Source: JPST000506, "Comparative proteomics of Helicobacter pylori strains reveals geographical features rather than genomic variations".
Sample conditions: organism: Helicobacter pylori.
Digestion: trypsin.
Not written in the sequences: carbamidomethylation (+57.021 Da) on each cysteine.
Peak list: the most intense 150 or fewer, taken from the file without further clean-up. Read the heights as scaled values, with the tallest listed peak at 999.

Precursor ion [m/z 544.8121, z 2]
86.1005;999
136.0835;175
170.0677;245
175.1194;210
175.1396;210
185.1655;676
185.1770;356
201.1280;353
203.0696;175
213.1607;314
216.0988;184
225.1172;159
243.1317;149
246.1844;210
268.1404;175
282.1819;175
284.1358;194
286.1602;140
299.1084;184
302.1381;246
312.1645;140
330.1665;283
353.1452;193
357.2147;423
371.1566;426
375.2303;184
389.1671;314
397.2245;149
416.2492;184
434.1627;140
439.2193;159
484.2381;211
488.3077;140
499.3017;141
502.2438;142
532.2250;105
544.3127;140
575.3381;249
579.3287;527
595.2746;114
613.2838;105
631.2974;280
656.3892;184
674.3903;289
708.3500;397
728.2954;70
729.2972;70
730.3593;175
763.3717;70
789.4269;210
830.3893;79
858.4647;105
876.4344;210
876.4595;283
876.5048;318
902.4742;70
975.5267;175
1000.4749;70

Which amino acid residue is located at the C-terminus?
Lysine, symbol K.

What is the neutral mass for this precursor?
Computed: 1087.610 Da. Method: (m/z − 1.00728) × 2.

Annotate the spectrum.
246.18 = y(2) | 375.23 = y(3) | 488.31 = y(4) | 575.34 = y(5) | 789.43 = y(7) | 876.46 = y(8) | 975.53 = y(9) | 213.16 = b(2) | 357.21 = y(3)-H2O | 656.39 = y(6)-H2O | 858.46 = y(8)-H2O | 282.18 = b(3)-H2O | 185.17 = a(2) | 330.17 = SLE internal | 389.17 = SDVS internal

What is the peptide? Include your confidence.
* IVSDVSLEVK | almost certain

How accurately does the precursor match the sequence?
The computed m/z is 544.8135; the error is therefore -2.6 ppm.

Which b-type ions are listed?
b2.

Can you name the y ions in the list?
y2, y3, y4, y5, y7, y8 and y9.

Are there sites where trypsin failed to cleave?
No site was missed.